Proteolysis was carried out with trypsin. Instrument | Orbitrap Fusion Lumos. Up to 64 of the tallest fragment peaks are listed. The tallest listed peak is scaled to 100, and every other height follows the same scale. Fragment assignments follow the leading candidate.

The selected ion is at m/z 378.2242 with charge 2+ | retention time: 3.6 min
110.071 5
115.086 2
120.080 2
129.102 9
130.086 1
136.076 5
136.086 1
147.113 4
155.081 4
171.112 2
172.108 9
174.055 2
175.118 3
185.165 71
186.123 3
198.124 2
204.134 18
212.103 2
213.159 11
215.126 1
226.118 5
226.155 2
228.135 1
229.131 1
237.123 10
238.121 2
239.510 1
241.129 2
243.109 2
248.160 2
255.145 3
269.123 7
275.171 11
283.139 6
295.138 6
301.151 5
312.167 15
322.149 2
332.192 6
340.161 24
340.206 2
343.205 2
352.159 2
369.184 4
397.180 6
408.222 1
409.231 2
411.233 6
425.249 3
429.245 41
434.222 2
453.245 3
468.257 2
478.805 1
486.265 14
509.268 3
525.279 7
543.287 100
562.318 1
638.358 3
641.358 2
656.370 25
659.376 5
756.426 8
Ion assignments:
- y1, 147.11
- y2, 275.17
- y4, 486.27
- y5, 543.29
- y6, 656.37
- b2, 213.16
- y1-H2O, 129.10
- y1-NH3, 130.09
- y4-H2O, 468.26
- a2, 185.17
- internal GP, 155.08
- internal LG, 171.11
- internal PN, 212.10
- internal NQ, 243.11
- internal GPN, 269.12
- internal PNQ, 340.16
- internal GPNQ, 397.18
Best candidate: VLGPNQK
Conf.: 95%
Other candidates: none close
Mods: none; Chemical formula: C33H58N10O10; Intensity explained: 57%; Cleavages seen: 5 of 6; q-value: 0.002; Measured neutral mass: 754.434 Da